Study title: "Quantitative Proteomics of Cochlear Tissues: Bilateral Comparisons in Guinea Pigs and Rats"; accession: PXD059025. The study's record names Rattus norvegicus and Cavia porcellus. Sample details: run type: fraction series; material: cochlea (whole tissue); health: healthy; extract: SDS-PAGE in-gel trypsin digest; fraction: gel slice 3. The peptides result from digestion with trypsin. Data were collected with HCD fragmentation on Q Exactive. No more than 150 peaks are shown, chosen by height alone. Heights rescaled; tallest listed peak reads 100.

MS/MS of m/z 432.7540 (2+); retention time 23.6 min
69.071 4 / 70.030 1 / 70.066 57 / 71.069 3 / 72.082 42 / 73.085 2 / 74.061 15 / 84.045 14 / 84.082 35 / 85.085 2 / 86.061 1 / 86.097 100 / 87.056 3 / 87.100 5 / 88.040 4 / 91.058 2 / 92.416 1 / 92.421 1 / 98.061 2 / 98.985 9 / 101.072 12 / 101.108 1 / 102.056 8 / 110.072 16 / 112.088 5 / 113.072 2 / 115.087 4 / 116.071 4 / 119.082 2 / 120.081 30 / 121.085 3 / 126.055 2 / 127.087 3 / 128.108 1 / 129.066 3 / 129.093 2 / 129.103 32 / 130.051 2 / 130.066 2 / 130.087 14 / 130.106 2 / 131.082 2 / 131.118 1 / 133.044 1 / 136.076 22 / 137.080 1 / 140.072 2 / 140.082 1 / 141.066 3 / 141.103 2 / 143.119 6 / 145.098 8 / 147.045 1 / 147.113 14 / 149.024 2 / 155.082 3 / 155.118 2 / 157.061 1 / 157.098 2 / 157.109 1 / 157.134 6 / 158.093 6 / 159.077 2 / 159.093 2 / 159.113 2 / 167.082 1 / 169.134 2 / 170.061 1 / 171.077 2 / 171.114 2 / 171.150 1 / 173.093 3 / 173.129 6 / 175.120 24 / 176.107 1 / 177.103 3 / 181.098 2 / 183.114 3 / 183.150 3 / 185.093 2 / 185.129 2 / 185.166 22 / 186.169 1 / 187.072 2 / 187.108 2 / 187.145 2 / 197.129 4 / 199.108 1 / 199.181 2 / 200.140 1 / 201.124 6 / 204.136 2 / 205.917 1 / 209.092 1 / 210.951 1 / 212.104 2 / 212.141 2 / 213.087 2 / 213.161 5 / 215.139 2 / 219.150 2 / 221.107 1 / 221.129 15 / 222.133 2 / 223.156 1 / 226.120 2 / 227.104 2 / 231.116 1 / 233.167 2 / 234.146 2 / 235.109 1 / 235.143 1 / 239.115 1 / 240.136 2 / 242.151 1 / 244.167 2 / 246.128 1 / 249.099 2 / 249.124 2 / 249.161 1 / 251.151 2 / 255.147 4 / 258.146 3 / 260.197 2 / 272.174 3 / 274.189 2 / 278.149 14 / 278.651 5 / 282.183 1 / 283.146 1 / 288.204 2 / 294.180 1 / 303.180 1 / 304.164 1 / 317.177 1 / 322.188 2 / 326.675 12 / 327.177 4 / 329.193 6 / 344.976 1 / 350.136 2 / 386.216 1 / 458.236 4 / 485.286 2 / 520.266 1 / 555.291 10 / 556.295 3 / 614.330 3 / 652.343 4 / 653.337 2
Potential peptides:
1) VLPPEGPR (firm)
Modified residues: none | Precursor mass error: +8.0 ppm | Matched intensity: 47% | Bond coverage: 6 of 7 | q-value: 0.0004 | Protein match: Transferrin-like domain-containing protein (Tf, H0UWJ0) | Residues: 48-55 | Observed mass: 863.493 Da | Order taken from the database: V1-L2
Peak annotations:
immonium P 70.066
immonium P 13C 71.069
immonium V 72.082
immonium V 13C 73.085
immonium E-H2O 84.045
immonium L/I 86.097
immonium L/I 13C 87.100
immonium E 102.056
immonium R-NH3 112.088
int(GP-CO) 127.087
int(GP) 155.082
y(1)-H2O 157.109
y(1)-NH3 158.093
int(EG-CO) 159.077
y(1) 175.120
a(2) 185.166
a(2) 13C 186.169
int(EG) 187.072
int(PE-CO) 199.108
int(PE-H2O) 209.092
b(2) 213.161
y(4)-NH3++ 221.107
int(PE) 227.104
y(2)-NH3 255.147
y(2) 272.174
y(5)++ 278.149
y(5)++ 13C 278.651
y(6)++ 326.675
y(6)++ 13C 327.177
y(3) 329.193
y(4) 458.236
y(5) 555.291
y(5) 13C 556.295
y(6) 652.343